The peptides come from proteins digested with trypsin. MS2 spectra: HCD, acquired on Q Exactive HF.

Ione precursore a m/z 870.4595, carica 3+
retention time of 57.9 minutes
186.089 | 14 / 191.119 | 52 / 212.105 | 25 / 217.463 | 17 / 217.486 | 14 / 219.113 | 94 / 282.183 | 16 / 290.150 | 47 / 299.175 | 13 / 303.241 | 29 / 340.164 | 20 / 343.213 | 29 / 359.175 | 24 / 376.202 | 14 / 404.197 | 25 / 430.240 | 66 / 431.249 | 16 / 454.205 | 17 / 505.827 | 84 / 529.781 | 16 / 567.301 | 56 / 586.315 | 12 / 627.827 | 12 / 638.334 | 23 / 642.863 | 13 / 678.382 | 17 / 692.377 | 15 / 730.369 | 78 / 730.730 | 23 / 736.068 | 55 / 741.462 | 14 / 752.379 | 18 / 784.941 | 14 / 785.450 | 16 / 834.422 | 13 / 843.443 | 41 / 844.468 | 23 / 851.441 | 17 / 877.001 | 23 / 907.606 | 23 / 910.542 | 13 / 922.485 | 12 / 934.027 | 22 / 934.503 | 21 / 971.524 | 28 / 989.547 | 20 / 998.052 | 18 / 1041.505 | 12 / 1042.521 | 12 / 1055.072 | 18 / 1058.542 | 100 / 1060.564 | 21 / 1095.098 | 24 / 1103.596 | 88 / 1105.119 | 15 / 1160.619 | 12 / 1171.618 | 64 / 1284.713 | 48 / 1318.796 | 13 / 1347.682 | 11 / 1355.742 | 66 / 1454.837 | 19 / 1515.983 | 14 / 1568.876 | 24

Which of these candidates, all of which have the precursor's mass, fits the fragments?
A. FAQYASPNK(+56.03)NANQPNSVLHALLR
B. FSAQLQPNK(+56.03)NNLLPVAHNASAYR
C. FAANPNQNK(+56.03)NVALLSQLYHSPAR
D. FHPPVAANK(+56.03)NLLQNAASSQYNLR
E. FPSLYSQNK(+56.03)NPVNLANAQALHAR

Chosen: C (FAANPNQNK(+56.03)NVALLSQLYHSPAR). Series b and y, matched ions: 2 for A, 0 for B, 28 for C, 1 for D and 1 for E.

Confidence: 90%
Peaks accounted for: 186.089 [int. AN], 191.119 [a2], 212.105 [int. NP], 219.113 [b2], 290.150 [b3], 299.175 [int. NK(+56.03)], 340.164 [int. PNQ], 343.213 [y3], 376.202 [a4], 404.197 [b4], 430.240 [y4], 454.205 [int. NPNQ], 529.781 [y9++], 567.301 [y5], 586.315 [y10++], 627.827 [b11++], 638.334 [int. PNQNK(+56.03)], 642.863 [y11++], 678.382 [y12++], 730.369 [y6], 752.379 [int. PNQNK(+56.03)N], 784.941 [y14++], 843.443 [y7], 877.001 [y15++], 934.027 [y16++], 971.524 [y8], 989.547 [y17-NH3++], 998.052 [y17++], 1041.505 [b9], 1055.072 [y18++], 1058.542 [y9], 1095.098 [y19-NH3++], 1103.596 [y19++], 1160.619 [y20++], 1171.618 [y10], 1284.713 [y11], 1355.742 [y12], 1454.837 [y13], 1568.876 [y14]